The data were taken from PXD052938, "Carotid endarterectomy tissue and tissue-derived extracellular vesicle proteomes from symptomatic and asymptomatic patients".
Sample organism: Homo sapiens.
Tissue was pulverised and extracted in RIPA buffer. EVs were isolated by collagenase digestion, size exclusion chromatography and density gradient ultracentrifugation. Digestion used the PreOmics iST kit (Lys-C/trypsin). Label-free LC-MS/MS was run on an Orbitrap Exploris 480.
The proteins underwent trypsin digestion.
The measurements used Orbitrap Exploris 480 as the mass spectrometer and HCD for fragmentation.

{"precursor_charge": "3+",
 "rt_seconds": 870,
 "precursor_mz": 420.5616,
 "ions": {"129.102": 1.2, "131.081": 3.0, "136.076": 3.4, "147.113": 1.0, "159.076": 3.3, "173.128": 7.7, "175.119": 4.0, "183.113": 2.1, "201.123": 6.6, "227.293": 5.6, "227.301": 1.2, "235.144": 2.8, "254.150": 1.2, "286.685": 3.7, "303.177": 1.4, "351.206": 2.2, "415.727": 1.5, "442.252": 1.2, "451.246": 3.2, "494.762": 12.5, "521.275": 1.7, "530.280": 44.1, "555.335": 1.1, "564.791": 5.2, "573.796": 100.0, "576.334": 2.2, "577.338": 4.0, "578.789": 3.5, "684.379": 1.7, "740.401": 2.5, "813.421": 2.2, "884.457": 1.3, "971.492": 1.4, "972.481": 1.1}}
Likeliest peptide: ISASAEELRQR (firm, 99%)
PTMs: none | Chemical formula: C51H90N18O19 | Mass error: +0.0 ppm | Intensity explained: 88% | Bond coverage: 9 of 10 | Protein match: Apolipoprotein A-IV (APOA4, P06727) | Residues: 256-266 | Observed mass: 1258.663 Da
Interpreted peaks:
  131.08 int. SA-CO
  159.08 int. SA
  173.13 a2
  175.12 y1
  183.11 b2-H2O
  201.12 b2
  254.15 b3-H2O
  286.69 y4^2
  303.18 y2
  351.21 y5^2
  415.73 y6^2
  442.25 y3-NH3
  451.25 y7^2
  494.76 y8^2
  521.28 y9-H2O^2
  530.28 y9^2
  555.34 y4-NH3
  564.79 y10-H2O^2
  573.80 y10^2
  684.38 y5-NH3
  813.42 y6-NH3
  884.46 y7-NH3
  971.49 y8-NH3